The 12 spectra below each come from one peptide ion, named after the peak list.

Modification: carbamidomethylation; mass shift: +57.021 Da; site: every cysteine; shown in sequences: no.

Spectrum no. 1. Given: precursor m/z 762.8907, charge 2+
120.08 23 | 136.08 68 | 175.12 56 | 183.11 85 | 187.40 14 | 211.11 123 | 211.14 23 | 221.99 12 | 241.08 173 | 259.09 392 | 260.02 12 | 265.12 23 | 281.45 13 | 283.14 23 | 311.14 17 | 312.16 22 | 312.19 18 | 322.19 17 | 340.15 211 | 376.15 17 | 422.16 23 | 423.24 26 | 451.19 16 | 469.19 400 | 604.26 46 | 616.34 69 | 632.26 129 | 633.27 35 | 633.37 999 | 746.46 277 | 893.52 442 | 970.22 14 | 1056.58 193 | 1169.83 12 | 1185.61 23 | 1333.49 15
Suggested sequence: [Gln->pyro-Glu]-QVEEYFIPLTFR 99%
Monoisotopic mass: 1523.7660 Da; Matched intensity: 95%; Cleavages seen: 9 of 11; Organism: Verticillium dahliae
Ion assignments: 120.08 (F immonium), 136.08 (Y immonium), 175.12 (y1), 183.11 (a2), 211.11 (b2), 211.14 (int. IP), 241.08 (int. EE-H2O), 259.09 (int. EE), 283.14 (int. YF-CO), 311.14 (int. YF), 312.16 (a3), 312.19 (int. PLT), 322.19 (y2), 340.15 (b3), 423.24 (y3), 451.19 (b4-H2O), 469.19 (b4), 604.26 (a5), 616.34 (y5-NH3), 632.26 (b5), 633.37 (y5), 746.46 (y6), 893.52 (y7), 1056.58 (y8)

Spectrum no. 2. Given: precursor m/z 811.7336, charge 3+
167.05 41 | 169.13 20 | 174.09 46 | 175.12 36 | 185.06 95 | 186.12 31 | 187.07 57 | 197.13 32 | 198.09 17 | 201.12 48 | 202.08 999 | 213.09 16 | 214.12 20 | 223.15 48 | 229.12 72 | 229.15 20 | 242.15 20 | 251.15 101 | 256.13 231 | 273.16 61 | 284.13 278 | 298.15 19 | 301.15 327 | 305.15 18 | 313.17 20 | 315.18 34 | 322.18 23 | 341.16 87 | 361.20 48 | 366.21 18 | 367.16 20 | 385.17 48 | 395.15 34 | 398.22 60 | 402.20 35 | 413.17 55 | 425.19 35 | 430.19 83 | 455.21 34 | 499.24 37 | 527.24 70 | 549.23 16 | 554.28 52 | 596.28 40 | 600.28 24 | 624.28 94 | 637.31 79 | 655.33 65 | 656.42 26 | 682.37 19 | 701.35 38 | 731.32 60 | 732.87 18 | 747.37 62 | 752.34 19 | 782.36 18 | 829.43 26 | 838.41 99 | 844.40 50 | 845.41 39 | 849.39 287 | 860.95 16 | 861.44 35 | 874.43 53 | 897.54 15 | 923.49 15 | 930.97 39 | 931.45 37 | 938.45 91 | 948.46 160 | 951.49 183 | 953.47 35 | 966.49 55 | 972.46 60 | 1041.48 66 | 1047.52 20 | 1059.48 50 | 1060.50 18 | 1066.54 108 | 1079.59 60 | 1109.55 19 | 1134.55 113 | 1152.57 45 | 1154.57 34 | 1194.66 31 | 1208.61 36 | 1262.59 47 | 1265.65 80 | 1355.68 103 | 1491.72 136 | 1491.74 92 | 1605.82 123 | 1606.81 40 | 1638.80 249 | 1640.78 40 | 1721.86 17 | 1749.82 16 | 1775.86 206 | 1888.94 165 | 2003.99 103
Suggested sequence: SNVEPGEPGWWKPVEEVFHLP 90%
Monoisotopic mass: 2432.1801 Da; Matched intensity: 49%; Cleavages seen: 7 of 20
Ion assignments: 169.13 (int. PV-CO), 174.09 (a2), 185.06 (b2-NH3), 186.12 (int. NV-CO), 187.07 (int. GE), 197.13 (int. PV), 201.12 (int. VE-CO), 202.08 (b2), 214.12 (int. NV), 223.15 (int. HL-CO), 229.12 (int. VE), 229.15 (y2), 251.15 (int. HL), 273.16 (a3), 284.13 (b3-NH3), 301.15 (b3), 341.16 (int. PGW), 366.21 (y3), 398.22 (int. FHL), 402.20 (a4), 413.17 (b4-NH3), 430.19 (b4), 455.21 (int. PVEE), 527.24 (int. PGWW), 554.28 (int. PVEEV), 624.28 (int. PGEPGW), 655.33 (int. PGWWK), 701.35 (int. PVEEVF), 860.95 (y14++), 951.49 (y8-H2O), 1194.66 (y10), 1605.82 (y13-H2O), 1606.81 (y13-NH3), 1888.94 (y16-H2O), 2003.99 (y17)

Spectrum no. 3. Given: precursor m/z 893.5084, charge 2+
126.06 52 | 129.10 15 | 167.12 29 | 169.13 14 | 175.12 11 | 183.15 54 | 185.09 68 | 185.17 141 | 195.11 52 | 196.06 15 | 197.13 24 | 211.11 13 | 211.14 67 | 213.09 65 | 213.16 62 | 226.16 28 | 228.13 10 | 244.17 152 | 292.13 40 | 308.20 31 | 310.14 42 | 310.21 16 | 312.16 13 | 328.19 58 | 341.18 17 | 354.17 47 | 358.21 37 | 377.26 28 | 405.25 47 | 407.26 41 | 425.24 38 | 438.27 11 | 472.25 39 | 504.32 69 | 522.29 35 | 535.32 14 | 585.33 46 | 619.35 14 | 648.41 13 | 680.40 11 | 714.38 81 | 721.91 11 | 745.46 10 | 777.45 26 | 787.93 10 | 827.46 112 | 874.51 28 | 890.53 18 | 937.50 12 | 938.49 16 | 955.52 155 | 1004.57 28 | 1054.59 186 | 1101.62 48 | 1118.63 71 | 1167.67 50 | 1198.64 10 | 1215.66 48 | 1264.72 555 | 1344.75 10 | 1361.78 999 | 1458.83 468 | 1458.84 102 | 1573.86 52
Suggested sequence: VIDPPPIVQLEINNPK 99%
Monoisotopic mass: 1785.0036 Da; Matched intensity: 86%; Cleavages seen: 13 of 15
Ion assignments: 129.10 (y1-H2O), 167.12 (int. PP-CO), 183.15 (int. PI-CO), 185.09 (int. DP-CO), 185.17 (a2), 195.11 (int. PP), 211.14 (int. PI), 213.09 (int. DP), 213.16 (b2), 226.16 (y2-H2O), 228.13 (int. VQ), 244.17 (y2), 308.20 (int. PPI), 310.14 (int. DPP), 310.21 (int. PIV), 328.19 (b3), 341.18 (y3-NH3), 358.21 (y3), 405.25 (int. PPPI), 407.26 (int. PPIV), 425.24 (b4), 438.27 (int. PIVQ), 472.25 (y4), 504.32 (int. PPPIV), 522.29 (b5), 535.32 (int. PPIVQ), 585.33 (y5), 619.35 (b6), 648.41 (int. PPIVQL), 680.40 (int. PIVQLE), 714.38 (y6), 827.46 (y7), 937.50 (y8-H2O), 938.49 (y8-NH3), 955.52 (y8), 1054.59 (y9), 1167.67 (y10), 1264.72 (y11), 1344.75 (y12-NH3), 1361.78 (y12), 1458.83 (y13), 1573.86 (y14)

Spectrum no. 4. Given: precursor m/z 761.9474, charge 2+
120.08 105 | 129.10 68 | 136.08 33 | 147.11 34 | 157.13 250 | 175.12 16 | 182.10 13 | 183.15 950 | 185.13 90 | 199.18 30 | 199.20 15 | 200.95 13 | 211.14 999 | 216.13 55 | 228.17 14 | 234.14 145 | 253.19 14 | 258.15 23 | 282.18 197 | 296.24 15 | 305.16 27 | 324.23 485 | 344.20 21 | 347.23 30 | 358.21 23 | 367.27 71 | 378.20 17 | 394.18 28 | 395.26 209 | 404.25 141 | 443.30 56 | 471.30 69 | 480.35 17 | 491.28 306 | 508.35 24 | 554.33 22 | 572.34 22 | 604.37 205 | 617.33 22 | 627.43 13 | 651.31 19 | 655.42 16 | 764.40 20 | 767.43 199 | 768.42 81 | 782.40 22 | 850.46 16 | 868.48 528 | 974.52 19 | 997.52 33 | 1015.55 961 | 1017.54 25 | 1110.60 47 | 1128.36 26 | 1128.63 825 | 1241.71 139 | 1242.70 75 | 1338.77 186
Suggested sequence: ALPLLFTYLSGLSK 99%
Monoisotopic mass: 1521.8807 Da; Matched intensity: 92%; Cleavages seen: 12 of 13
Ion assignments: 120.08 (F immonium), 129.10 (y1-H2O), 136.08 (Y immonium), 147.11 (y1), 157.13 (a2), 183.15 (int. LP-CO), 185.13 (b2), 211.14 (int. LP), 216.13 (y2-H2O), 234.14 (y2), 258.15 (int. LSG), 282.18 (b3), 324.23 (int. LPL), 347.23 (y3), 367.27 (a4), 378.20 (int. TYL), 395.26 (b4), 404.25 (y4), 471.30 (int. PLLF), 480.35 (a5), 491.28 (y5), 508.35 (b5), 572.34 (int. PLLFT), 604.37 (y6), 655.42 (b6), 767.43 (y7), 850.46 (y8-H2O), 868.48 (y8), 997.52 (y9-H2O), 1015.55 (y9), 1128.63 (y10), 1241.71 (y11), 1338.77 (y12)

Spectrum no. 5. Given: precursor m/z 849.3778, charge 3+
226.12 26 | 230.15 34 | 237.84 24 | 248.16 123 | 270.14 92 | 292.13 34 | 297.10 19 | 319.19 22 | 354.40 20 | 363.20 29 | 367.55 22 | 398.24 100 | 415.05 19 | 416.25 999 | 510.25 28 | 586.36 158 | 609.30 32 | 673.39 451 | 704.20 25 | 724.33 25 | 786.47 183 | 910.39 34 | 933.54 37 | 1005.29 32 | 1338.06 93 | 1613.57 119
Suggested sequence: VSGFFADGEGDGDEDDFLSGIPATK 90%
Monoisotopic mass: 2545.1133 Da; Matched intensity: 88%; Cleavages seen: 10 of 24
Ion assignments: 226.12 (b3-H2O), 230.15 (y2-H2O), 248.16 (y2), 270.14 (int. PAT), 319.19 (y3), 398.24 (y4-H2O), 416.25 (y4), 586.36 (y6), 609.30 (b6), 673.39 (y7), 724.33 (b7), 786.47 (y8), 910.39 (b9), 933.54 (y9), 1613.57 (b16)

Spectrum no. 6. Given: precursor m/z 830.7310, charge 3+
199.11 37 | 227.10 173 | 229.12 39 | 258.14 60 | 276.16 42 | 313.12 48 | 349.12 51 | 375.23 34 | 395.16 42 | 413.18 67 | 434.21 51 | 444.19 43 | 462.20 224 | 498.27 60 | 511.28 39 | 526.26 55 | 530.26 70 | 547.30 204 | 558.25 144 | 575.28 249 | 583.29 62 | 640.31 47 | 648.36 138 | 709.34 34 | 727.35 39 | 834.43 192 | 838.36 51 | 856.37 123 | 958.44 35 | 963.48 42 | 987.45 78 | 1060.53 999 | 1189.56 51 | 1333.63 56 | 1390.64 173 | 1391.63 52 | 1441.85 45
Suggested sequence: ISM[Oxidation]NLPGNSGLGGSEPEWTTAVEK 99%
Monoisotopic mass: 2489.1744 Da; Matched intensity: 82%; Cleavages seen: 13 of 23; Organism: Verticillium dahliae
Ion assignments: 199.11 (int. EP-CO), 227.10 (int. EP), 229.12 (int. VE), 258.14 (y2-H2O), 276.16 (y2), 349.12 (int. SM[Oxidation]N), 375.23 (y3), 413.18 (int. PEW), 434.21 (a4), 444.19 (b4-H2O), 462.20 (b4), 526.26 (int. PGNSGL), 547.30 (y5), 558.25 (b5-NH3), 575.28 (b5), 648.36 (y6), 834.43 (y7), 958.44 (y19++), 963.48 (y8), 987.45 (b10), 1060.53 (y9), 1189.56 (y10), 1333.63 (y12), 1390.64 (y13)

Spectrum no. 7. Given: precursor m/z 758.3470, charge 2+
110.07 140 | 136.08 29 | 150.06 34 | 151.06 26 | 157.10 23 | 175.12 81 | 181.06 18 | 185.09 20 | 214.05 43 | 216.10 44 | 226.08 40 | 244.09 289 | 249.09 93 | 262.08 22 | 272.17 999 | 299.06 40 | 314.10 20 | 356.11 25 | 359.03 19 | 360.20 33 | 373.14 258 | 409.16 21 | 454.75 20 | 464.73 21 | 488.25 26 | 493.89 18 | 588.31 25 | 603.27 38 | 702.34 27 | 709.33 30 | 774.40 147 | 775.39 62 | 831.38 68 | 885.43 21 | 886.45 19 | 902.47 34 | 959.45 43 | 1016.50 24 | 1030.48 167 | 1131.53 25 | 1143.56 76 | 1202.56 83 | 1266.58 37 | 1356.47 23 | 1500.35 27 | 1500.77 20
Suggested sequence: NEEIAQEVDTDPR 99%
Monoisotopic mass: 1514.6849 Da; Matched intensity: 64%; Cleavages seen: 10 of 12
Ion assignments: 175.12 (y1), 216.10 (a2), 226.08 (b2-H2O), 244.09 (b2), 272.17 (y2), 356.11 (b3-NH3), 373.14 (b3), 488.25 (y4), 603.27 (y5), 702.34 (y6), 831.38 (y7), 959.45 (y8), 1030.48 (y9), 1143.56 (y10)

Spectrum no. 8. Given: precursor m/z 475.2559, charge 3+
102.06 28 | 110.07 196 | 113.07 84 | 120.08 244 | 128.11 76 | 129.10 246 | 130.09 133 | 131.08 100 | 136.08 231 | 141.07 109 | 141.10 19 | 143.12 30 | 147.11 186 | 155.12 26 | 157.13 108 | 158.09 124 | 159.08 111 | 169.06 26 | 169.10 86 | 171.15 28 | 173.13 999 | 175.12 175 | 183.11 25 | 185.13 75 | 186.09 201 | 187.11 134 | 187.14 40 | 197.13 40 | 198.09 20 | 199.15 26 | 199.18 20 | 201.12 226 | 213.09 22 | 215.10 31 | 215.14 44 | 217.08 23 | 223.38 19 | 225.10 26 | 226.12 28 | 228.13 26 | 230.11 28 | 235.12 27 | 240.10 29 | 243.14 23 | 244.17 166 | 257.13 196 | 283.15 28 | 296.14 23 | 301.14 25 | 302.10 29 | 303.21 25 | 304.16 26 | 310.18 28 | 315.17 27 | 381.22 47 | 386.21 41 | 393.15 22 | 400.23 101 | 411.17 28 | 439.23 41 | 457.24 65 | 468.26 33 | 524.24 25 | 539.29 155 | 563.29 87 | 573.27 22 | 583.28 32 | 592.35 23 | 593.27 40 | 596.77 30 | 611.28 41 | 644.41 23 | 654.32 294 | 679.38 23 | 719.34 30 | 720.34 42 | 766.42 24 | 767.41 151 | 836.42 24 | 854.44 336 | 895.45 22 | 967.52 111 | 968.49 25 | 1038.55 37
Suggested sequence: SLNAALSLDASHPK 99%
Monoisotopic mass: 1422.7467 Da; Matched intensity: 67%; Cleavages seen: 12 of 13
Ion assignments: 110.07 (H immonium), 129.10 (y1-H2O), 130.09 (y1-NH3), 131.08 (int. AS-CO), 141.07 (int. AS-H2O), 147.11 (y1), 157.13 (int. AL-CO), 158.09 (int. NA-CO), 159.08 (int. AS), 173.13 (a2), 183.11 (b2-H2O), 185.13 (int. AL), 186.09 (int. NA), 201.12 (b2), 225.10 (int. SH), 226.12 (y4-NH3++), 228.13 (int. LN), 235.12 (int. HP), 244.17 (y2), 257.13 (int. NAA), 296.14 (int. ASH), 315.17 (b3), 381.22 (y3), 386.21 (b4), 411.17 (int. DASH), 439.23 (b5-H2O), 457.24 (b5), 468.26 (y4), 539.29 (y5), 654.32 (y6), 767.41 (y7), 836.42 (y8-H2O), 854.44 (y8), 967.52 (y9), 1038.55 (y10)

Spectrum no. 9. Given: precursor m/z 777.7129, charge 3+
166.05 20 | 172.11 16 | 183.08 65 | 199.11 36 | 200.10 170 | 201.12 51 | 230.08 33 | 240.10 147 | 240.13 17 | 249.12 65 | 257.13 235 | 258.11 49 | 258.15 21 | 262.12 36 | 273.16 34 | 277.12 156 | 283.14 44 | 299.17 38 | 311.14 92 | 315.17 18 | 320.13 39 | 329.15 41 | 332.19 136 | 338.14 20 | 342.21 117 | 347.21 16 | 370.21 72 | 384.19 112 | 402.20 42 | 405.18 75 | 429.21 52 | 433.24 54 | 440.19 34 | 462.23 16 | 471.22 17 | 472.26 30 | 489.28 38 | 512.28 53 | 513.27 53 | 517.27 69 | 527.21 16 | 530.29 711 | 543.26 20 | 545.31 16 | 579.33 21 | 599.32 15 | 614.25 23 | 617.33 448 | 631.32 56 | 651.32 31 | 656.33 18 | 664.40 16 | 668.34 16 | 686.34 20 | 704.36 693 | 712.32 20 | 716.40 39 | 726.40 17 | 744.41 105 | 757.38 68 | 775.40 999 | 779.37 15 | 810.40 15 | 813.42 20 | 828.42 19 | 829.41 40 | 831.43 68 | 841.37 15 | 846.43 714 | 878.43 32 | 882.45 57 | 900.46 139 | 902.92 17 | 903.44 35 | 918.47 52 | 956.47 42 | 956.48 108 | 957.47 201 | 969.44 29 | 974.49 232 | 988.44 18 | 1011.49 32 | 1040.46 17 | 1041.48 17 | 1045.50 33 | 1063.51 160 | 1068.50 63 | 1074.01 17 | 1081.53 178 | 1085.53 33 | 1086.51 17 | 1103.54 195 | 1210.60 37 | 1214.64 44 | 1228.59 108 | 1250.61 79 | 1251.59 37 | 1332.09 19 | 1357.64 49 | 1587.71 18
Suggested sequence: AQGLFGGLSSYFEQAASSPTGQK 99%
Monoisotopic mass: 2330.1179 Da; Matched intensity: 86%; Cleavages seen: 18 of 22; Organism: Verticillium dahliae
Ion assignments: 172.11 (a2), 183.08 (b2-NH3), 199.11 (int. PT), 200.10 (b2), 201.12 (int. LS), 240.10 (b3-NH3), 249.12 (int. FE-CO), 257.13 (b3), 258.11 (int. EQ), 258.15 (y2-NH3), 262.12 (int. FGG), 277.12 (int. FE), 283.14 (int. YF-CO), 299.17 (int. QGL), 311.14 (int. YF), 315.17 (y3-NH3), 320.13 (int. SSY-H2O), 329.15 (int. EQA), 332.19 (y3), 338.14 (int. SSY), 342.21 (a4), 370.21 (b4), 384.19 (int. PTGQ), 405.18 (int. FEQ), 433.24 (y4), 489.28 (a5), 512.28 (y5-H2O), 513.27 (y5-NH3), 517.27 (b5), 527.21 (int. SYFE), 530.29 (y5), 599.32 (y6-H2O), 617.33 (y6), 631.32 (b7), 686.34 (y7-H2O), 704.36 (y7), 726.40 (b8-H2O), 744.41 (b8), 757.38 (y8-H2O), 775.40 (y8), 828.42 (y9-H2O), 829.41 (y9-NH3), 831.43 (b9), 846.43 (y9), 900.46 (b10-H2O), 918.47 (b10), 956.48 (y10-H2O), 957.47 (y10-NH3), 974.49 (y10), 1063.51 (b11-H2O), 1081.53 (b11), 1085.53 (y11-H2O), 1086.51 (y11-NH3), 1103.54 (y11), 1210.60 (b12-H2O), 1250.61 (y12), 1357.64 (b13)

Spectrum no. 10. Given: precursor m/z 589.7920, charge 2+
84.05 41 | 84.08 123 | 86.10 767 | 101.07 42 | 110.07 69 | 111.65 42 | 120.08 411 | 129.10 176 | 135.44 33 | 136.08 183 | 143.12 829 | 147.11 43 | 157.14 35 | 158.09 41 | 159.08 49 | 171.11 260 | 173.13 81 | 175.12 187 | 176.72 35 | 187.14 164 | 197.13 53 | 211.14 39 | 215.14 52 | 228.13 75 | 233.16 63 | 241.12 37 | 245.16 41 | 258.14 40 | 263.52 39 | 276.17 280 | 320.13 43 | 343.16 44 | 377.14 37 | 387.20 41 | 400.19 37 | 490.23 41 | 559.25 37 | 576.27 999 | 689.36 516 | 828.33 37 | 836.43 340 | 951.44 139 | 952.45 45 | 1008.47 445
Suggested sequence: GLGDFIGNETR 99%
Monoisotopic mass: 1177.5728 Da; Matched intensity: 76%; Cleavages seen: 7 of 10
Ion assignments: 84.05 (E-H2O immonium), 86.10 (L/I immonium), 120.08 (F immonium), 143.12 (a2), 158.09 (y1-NH3), 171.11 (b2), 175.12 (y1), 228.13 (b3), 276.17 (y2), 320.13 (int. GDF), 343.16 (b4), 387.20 (y3-H2O), 490.23 (b5), 559.25 (y5-NH3), 576.27 (y5), 689.36 (y6), 836.43 (y7), 1008.47 (y9)

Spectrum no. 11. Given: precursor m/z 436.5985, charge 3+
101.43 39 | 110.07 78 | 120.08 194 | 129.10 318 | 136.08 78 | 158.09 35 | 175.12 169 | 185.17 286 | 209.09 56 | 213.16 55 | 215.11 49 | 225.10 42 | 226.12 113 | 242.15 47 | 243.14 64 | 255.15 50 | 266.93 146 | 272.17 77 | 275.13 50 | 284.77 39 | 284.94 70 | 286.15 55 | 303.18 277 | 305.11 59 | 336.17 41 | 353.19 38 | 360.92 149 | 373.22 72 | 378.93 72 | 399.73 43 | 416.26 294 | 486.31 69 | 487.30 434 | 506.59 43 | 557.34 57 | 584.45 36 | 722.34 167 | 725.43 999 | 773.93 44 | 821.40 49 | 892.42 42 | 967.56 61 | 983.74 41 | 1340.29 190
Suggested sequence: VLQNKPAAITPR 99%
Monoisotopic mass: 1306.7721 Da; Matched intensity: 36%; Cleavages seen: 8 of 11
Ion assignments: 158.09 (y1-NH3), 175.12 (y1), 185.17 (a2), 213.16 (b2), 255.15 (y2-NH3), 272.17 (y2), 373.22 (y3), 486.31 (y4), 557.34 (y5), 725.43 (y7), 967.56 (y9)

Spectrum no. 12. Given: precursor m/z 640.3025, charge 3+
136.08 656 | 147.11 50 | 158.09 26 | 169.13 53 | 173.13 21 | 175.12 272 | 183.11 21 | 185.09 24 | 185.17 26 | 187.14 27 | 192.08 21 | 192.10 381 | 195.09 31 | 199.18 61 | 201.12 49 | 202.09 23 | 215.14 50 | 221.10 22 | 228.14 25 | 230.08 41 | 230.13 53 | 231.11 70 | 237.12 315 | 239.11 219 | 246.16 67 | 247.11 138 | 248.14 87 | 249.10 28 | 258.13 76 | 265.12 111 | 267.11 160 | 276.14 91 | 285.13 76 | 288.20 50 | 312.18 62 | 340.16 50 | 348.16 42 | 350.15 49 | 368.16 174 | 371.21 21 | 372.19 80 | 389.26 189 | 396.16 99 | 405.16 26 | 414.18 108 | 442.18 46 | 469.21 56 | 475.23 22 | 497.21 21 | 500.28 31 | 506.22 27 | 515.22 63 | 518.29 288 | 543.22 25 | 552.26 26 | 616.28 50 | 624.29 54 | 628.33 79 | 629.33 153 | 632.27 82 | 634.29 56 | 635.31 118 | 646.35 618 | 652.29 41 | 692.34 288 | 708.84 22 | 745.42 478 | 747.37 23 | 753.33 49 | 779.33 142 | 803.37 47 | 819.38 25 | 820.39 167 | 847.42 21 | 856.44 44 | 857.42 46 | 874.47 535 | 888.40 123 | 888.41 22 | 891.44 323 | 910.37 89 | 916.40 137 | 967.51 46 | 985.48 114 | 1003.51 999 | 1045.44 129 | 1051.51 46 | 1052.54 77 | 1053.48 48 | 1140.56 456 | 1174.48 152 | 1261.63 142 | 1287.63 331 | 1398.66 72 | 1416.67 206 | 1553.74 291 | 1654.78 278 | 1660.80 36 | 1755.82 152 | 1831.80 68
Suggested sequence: YTTHEFHEEVQETLR 99%
Monoisotopic mass: 1917.8857 Da; Matched intensity: 73%; Cleavages seen: 14 of 14; Organism: Verticillium dahliae
Ion assignments: 136.08 (Y immonium), 158.09 (y1-NH3), 175.12 (y1), 187.14 (int. TL-CO), 215.14 (int. TL), 221.10 (int. TH-H2O), 228.14 (int. VQ), 237.12 (a2), 239.11 (int. TH), 247.11 (b2-H2O), 249.10 (int. HE-H2O), 265.12 (b2), 267.11 (int. HE), 285.13 (int. FH), 288.20 (y2), 340.16 (int. TTH), 348.16 (b3-H2O), 350.15 (int. THE-H2O), 368.16 (int. THE), 389.26 (y3), 396.16 (int. HEF-H2O), 414.18 (int. HEF), 469.21 (int. TTHE), 500.28 (y4-H2O), 515.22 (int. THEF), 518.29 (y4), 543.22 (int. EFHE), 628.33 (y5-H2O), 629.33 (y5-NH3), 632.27 (b5), 635.31 (y10-H2O++), 646.35 (y5), 708.84 (y11++), 745.42 (y6), 779.33 (b6), 819.38 (y13-NH3++), 857.42 (y7-NH3), 874.47 (y7), 888.40 (a7), 916.40 (b7), 985.48 (y8-H2O), 1003.51 (y8), 1045.44 (b8), 1140.56 (y9), 1174.48 (b9), 1287.63 (y10), 1398.66 (y11-H2O), 1416.67 (y11), 1553.74 (y12), 1654.78 (y13), 1755.82 (y14)

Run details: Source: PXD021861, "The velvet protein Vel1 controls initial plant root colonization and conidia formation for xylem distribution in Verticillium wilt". The sample is from Verticillium dahliae JR2. Peptides were generated by digestion with trypsin. MS instrument: Q Exactive HF. These are deconvoluted peaks, so an ion of higher charge, the precursor included, can appear at its 1+ m/z.